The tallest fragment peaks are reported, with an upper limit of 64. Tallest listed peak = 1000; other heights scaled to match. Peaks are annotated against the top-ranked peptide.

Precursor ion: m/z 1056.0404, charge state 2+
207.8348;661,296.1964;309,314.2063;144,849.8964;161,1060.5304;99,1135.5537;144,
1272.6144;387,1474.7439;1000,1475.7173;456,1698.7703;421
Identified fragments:
1060.5304,y9
1272.6144,y11
1698.7703,y15
849.8964,y15 2+
314.2063,b3
296.1964,b3-H2O
Peptide matches:
#1 VLTVPEAEPDWTTAPDLTR (possible, 60%)
#2 other (possible, 40%)

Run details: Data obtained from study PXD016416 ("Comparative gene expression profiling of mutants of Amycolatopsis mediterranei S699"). The sample analysed here came from Amycolatopsis mediterranei S699. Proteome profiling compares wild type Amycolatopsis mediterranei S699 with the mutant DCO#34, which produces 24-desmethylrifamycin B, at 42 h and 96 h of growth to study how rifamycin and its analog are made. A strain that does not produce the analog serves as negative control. Recorded for this sample: material: cells. Protease used: trypsin. Measured on Q Exactive.